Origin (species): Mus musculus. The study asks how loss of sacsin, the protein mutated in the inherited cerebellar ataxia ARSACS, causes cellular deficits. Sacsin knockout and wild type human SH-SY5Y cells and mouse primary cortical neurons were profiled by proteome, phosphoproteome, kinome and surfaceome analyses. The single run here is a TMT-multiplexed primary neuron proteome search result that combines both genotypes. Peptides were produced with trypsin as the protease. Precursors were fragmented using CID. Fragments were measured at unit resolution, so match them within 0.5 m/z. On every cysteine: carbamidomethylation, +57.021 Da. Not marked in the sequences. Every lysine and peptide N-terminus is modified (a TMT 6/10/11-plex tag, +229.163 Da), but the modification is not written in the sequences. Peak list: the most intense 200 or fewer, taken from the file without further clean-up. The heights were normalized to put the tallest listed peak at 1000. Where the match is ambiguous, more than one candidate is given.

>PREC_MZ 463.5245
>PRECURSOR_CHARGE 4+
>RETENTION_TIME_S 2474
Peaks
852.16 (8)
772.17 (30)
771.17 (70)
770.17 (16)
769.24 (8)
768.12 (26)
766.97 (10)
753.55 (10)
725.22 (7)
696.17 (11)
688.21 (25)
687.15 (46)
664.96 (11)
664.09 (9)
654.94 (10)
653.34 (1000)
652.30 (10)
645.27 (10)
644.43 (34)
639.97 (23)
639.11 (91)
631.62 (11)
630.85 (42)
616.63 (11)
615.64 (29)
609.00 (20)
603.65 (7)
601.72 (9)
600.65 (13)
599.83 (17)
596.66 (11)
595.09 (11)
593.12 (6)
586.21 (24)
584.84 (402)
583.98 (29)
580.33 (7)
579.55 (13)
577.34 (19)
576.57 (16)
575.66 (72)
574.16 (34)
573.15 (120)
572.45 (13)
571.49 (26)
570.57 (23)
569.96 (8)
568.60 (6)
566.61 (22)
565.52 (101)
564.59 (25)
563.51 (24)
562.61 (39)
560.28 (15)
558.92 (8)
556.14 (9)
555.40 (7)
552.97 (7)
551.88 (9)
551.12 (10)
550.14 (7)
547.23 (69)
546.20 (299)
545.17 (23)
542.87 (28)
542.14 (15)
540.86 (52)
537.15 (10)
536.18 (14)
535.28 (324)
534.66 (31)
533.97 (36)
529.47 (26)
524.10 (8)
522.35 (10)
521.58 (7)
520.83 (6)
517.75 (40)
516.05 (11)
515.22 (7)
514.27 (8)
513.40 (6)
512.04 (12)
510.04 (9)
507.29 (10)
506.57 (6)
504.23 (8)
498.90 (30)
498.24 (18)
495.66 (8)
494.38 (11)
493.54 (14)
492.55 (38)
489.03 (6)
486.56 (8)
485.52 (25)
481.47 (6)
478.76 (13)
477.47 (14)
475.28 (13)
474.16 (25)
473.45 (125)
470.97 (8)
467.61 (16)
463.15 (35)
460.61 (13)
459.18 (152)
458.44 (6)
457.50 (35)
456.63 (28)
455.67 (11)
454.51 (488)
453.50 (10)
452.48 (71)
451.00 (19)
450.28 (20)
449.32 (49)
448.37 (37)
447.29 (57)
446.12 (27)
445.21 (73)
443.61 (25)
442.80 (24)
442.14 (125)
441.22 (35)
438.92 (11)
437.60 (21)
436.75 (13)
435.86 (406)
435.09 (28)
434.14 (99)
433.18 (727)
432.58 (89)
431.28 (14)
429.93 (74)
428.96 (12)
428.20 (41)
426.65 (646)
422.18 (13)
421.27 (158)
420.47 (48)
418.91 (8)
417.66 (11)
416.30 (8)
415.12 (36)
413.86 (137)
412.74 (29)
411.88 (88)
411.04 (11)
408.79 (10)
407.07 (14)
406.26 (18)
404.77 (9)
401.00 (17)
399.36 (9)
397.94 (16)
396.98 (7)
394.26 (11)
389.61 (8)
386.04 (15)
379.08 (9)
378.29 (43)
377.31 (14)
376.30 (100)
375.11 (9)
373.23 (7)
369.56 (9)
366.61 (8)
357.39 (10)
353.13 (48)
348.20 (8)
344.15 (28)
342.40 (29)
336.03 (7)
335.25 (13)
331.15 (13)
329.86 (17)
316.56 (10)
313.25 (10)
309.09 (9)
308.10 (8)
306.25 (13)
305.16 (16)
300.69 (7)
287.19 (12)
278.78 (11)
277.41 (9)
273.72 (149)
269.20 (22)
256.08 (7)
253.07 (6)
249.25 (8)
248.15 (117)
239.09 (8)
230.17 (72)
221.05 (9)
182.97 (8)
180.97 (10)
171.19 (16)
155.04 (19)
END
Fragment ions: 376.30 y1, 435.86 y10^3+, 584.84 b9^2+, 442.14 b2-17, 273.72 y3^2+ or b3^2+, 546.20 b3 or y3, 653.34 y10^2+ or b10^2+, 377.31 y1 isotope
Potential peptides:
1) DNSALDPIIHGLK (35%)
Precursor neutral mass: 1850.069 Da